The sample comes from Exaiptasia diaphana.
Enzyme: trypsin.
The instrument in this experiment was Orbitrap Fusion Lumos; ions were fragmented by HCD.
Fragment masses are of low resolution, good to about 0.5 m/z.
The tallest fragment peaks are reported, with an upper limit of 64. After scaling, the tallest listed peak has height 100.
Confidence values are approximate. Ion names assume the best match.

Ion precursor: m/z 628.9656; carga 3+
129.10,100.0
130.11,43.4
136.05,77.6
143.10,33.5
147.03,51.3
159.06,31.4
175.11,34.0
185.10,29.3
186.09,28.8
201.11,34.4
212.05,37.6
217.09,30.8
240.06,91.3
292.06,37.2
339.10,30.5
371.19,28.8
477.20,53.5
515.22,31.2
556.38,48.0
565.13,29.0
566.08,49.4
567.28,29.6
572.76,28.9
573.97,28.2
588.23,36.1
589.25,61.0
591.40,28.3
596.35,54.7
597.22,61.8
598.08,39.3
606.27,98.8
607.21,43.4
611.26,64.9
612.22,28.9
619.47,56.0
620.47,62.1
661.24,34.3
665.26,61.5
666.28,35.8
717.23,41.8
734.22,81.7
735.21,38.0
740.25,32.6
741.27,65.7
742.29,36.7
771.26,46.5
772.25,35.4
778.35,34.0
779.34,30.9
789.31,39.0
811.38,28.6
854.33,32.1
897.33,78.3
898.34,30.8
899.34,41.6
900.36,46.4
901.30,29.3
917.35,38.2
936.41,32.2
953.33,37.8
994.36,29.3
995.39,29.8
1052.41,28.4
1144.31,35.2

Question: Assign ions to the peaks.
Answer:
Imm-Y 136.05
y1 175.11
b7 2+ 371.19
y4 477.20
b5 515.22
y9 2+ 572.76
y5 606.27
y5 iso1 607.21
y6 734.22
y6 iso1 735.21
b7 741.27
b7 iso1 742.29
b8-NH3 811.38
y7 897.33
y7 iso1 898.34
y15 2+ 899.34
y9 1144.31

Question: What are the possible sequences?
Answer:
  SKSDPLLSC(+57.02)YQESQSR (0.99)